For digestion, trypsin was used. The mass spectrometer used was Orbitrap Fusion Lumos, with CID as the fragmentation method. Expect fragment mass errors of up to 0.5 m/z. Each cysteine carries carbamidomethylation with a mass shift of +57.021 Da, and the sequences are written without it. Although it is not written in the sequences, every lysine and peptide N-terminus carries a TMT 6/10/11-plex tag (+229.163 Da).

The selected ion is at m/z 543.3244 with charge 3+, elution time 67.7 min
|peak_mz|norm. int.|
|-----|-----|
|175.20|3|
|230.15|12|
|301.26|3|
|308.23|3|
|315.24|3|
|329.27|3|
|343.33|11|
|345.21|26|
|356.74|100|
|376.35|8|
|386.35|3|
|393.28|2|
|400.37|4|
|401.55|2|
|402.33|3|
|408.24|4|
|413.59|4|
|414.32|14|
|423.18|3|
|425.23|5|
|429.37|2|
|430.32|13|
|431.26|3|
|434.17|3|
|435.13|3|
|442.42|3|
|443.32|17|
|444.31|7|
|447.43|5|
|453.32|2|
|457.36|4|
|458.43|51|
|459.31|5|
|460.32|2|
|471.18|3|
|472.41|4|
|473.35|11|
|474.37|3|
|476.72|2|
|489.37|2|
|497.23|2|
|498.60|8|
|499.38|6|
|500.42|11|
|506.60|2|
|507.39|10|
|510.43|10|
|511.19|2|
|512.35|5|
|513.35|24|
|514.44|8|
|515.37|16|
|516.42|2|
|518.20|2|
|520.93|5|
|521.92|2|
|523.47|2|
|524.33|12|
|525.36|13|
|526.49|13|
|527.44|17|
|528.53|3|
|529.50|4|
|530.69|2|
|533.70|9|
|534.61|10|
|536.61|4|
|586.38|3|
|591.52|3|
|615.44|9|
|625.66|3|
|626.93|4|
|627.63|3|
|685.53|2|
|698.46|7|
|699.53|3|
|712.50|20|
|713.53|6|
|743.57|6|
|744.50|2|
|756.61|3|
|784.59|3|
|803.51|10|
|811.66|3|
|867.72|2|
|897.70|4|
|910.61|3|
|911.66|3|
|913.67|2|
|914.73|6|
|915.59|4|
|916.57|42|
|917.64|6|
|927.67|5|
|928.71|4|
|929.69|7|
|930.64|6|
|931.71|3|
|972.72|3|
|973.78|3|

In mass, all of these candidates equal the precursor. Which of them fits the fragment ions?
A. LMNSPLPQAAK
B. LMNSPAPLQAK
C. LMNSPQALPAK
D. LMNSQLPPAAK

Result: D, LMNSQLPPAAK. Number of matched b and y ions: 7 for A, 7 for B, 6 for C and 13 for D.

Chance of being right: 0.99
Interpreted peaks:
376.35  y_1
447.43  y_2
615.44  y_4
712.50  y_5
356.74  y_5^2+
343.33  b_1
803.51  b_5
916.57  b_6
458.43  b_6^2+
507.39  b_7^2+
430.32  y_2-NH3
500.42  y_3-H2O
431.26  y_2-NH3 isotope
713.53  y_5 isotope
917.64  b_6 isotope